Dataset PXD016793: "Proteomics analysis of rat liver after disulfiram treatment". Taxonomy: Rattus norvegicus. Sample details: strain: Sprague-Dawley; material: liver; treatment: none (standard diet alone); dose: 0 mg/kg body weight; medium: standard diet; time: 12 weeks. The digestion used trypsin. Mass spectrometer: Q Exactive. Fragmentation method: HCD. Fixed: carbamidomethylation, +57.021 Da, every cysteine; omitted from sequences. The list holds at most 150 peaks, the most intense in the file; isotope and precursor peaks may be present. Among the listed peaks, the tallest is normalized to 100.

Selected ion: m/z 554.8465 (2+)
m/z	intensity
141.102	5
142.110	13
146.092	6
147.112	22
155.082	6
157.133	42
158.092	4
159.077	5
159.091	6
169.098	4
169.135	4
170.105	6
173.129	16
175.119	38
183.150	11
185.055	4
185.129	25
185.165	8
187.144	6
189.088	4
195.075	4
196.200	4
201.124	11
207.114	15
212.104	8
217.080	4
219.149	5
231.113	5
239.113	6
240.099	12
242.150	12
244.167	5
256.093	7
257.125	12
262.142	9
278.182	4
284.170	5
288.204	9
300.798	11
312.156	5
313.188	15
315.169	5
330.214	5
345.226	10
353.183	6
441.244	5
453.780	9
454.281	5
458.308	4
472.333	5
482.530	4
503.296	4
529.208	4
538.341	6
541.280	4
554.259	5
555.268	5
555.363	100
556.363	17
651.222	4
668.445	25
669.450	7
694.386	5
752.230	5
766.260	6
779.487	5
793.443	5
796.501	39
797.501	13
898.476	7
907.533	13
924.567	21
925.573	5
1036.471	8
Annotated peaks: 175.119 (y1 +R), 345.226 (y3 +AV), 458.308 (y4 +L), 278.182 (y5++ +P), 668.445 (y6 +L), 796.501 (y7 +Q), 924.567 (y8 +Q), 185.129 (b2 +AL), 313.188 (b3 +Q), 441.244 (b4 +Q), 158.092 (y1-NH3), 538.341 (y5-NH3), 779.487 (y7-NH3), 907.533 (y8-NH3), 157.133 (a2), 242.150 (internal-LQ), 257.125 (internal-QQ), 669.450 (y6 isotope), 797.501 (y7 isotope), 925.573 (y8 isotope)
Suggested sequence: ALQQLPLAVR
Match confidence: confident
Mods: none
Calculated monoisotopic mass: 1107.6764 Da
Error: +1.8 ppm
Bond coverage: 7 of 9
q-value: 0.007
From protein: Apoptosis, caspase activation inhibitor (Predicted), isoform CRA_a (Aven, A6HP55)
Position in protein: 174-183